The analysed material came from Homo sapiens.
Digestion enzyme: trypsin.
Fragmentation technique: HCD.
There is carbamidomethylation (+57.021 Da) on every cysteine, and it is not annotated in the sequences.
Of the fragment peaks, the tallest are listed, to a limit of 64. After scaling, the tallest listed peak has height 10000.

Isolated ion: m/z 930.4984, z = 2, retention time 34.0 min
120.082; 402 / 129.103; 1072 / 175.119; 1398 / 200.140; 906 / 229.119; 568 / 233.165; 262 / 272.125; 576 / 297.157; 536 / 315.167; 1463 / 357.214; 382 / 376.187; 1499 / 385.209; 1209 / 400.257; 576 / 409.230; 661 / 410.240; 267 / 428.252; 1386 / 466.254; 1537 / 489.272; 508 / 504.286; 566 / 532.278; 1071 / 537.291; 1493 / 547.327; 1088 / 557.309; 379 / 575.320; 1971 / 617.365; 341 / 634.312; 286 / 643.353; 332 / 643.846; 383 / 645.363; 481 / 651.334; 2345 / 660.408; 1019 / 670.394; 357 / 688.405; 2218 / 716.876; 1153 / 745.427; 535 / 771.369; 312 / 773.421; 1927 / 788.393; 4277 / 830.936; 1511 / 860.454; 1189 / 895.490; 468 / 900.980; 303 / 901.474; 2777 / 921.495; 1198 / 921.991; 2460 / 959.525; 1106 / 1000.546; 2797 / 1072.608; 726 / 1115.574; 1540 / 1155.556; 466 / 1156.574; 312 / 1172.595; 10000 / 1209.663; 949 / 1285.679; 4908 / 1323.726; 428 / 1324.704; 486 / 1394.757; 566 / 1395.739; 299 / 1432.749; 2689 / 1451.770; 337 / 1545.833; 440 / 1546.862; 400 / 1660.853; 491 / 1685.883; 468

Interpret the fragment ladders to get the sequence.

Taking the precursor at m/z 930.4984 with its charge of 2+, we get a neutral mass of 1858.982 Da.

The y ladder begins at 19.018 (water plus a proton) and is read from the C-terminus:
y1 175.119: +156.101 = R
y3 409.230: +234.111 = a gap consistent with A + Y, or F + S, or H + P
y4 466.254: +57.024 = G
y5 537.291: +71.037 = A
y6 651.334: +114.043 = N
y7 788.393: +137.059 = H
y8 901.474: +113.081 = L/I
y9 1000.546: +99.072 = V
y10 1115.574: +115.028 = D
y11 1172.595: +57.021 = G
y12 1285.679: +113.084 = L/I
y13 1432.749: +147.070 = F
y14 1545.833: +113.084 = L/I
y15 1660.853: +115.020 = D
Intact peptide (MH+) less the final y ion: 199.14 = a gap consistent with A + K

Beginning at a proton (1.007), read the b ions from the N-terminus:
b2 200.140: +199.133 = a gap consistent with A + K
b3 315.167: +115.027 = D
b4 428.252: +113.085 = L/I
b5 575.320: +147.068 = F
b6 688.405: +113.085 = L/I
b7 745.427: +57.022 = G
b8 860.454: +115.027 = D
b9 959.525: +99.071 = V
b10 1072.608: +113.083 = L/I
b11 1209.663: +137.055 = H
b13 1394.757: +185.094 = a gap consistent with A + N, or G + Q
b14 1451.770: +57.013 = G
b16 1685.883: +234.113 = a gap consistent with A + Y, or F + S, or H + P
Remaining mass between the last b ion and MH+ - H2O: 156.10 = R

Sequence with mass gaps: [199.133 Da]DLFLGDVLHNAG[234.113 Da]R. L = Leu or Ile.

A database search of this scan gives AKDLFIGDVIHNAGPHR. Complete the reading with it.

The gap of 199.133 is AK, calculated 199.132.
The gap of 234.113 is PH, calculated 234.112.
Calculated mass 1858.980 Da; observed 1858.982 Da.

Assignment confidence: near certain
Explained peaks:
120.082	imm F
175.119	y1
200.140	b2
229.119	internal DL
272.125	internal GDV
297.157	b3-H2O
315.167	b3
357.214	internal KDL
376.187	internal DLF
385.209	internal IGDV
400.257	a4
409.230	y3
410.240	b4-H2O
428.252	b4
466.254	y4
489.272	internal DLFI
504.286	internal KDLF
537.291	y5
547.327	a5
557.309	b5-H2O
575.320	b5
634.312	y6-NH3
651.334	y6
660.408	a6
670.394	b6-H2O
688.405	b6
716.876	y13 2+
745.427	b7
771.369	y7-NH3
773.421	y14 2+
788.393	y7
830.936	y15 2+
860.454	b8
901.474	y8
921.495	precursor-H2O 2+
921.991	precursor-NH3 2+
959.525	b9
1000.546	y9
1072.608	b10
1115.574	y10
1172.595	y11
1209.663	b11
1285.679	y12
1394.757	b13
1432.749	y13
1451.770	b14
1545.833	y14
1660.853	y15
1685.883	b16